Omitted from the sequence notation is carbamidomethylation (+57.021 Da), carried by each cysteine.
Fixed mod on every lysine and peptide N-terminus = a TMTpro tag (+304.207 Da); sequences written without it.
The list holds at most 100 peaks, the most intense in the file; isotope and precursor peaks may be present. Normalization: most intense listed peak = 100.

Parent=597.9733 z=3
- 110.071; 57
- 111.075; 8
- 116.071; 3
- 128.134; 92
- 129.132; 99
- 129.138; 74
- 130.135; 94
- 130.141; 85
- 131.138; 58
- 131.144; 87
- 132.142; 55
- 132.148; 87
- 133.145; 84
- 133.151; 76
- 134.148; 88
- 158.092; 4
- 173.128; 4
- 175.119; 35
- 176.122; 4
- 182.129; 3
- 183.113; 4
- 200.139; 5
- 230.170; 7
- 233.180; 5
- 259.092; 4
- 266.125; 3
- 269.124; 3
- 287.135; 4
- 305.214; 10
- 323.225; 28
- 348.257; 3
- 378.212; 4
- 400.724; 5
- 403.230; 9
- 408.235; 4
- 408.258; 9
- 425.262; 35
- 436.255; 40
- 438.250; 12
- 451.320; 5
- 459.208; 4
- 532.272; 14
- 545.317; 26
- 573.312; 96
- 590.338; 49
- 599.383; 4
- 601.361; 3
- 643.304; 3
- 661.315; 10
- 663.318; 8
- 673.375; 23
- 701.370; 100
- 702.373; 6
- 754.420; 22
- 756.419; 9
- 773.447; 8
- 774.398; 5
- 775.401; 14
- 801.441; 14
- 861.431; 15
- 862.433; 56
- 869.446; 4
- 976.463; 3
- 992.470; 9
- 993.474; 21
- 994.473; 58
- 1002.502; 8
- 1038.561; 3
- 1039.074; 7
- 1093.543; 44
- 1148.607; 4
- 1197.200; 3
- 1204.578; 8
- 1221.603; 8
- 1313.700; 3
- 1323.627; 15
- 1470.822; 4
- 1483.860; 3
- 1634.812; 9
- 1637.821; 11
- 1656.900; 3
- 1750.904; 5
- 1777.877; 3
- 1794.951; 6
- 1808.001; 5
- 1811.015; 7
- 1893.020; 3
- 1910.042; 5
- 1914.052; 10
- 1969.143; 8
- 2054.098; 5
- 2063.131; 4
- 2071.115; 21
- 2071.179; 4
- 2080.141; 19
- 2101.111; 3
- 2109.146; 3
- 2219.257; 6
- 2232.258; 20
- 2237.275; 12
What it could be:
* MHQVMSIEEVER	99%
Modified residues: only the fixed ones; Calculated mass: 1790.8980 Da; Mass error: +0.1 ppm; Explained intensity: 68%; Bond coverage: 10 of 11; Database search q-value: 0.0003; Taxon: Rattus norvegicus
Peak assignments: 110.071 imm H | 111.075 imm H isotope | 128.134 tag reporter | 129.132 tag reporter | 129.138 tag reporter | 130.135 tag reporter | 130.141 tag reporter | 131.138 tag reporter | 131.144 tag reporter | 132.142 tag reporter | 132.148 tag reporter | 133.145 tag reporter | 133.151 tag reporter | 134.148 tag reporter | 158.092 y1-NH3 | 175.119 y1 | 176.122 y1 isotope | 287.135 y2-NH3 | 305.214 tag ion | 400.724 b4^2+ | 403.230 y3 | 408.258 a1 | 436.255 b1 | 459.208 int. SIEE | 532.272 y4 | 545.317 a2 | 573.312 b2 | 643.304 y5-H2O | 661.315 y5 | 673.375 a3 | 701.370 b3 | 702.373 b3 isotope | 774.398 y6 | 861.431 y7 | 992.470 y8

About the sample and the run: The specimen is from Rattus norvegicus. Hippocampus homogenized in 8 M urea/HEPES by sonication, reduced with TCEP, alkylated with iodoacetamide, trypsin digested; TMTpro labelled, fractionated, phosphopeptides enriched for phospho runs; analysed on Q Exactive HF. The sample: material: hippocampus; time: aged (70 weeks old at start); tmt mix: ethanol gavage and water gavage rats; fraction: 20. Digestion protease: trypsin. Acquired on Q Exactive HF.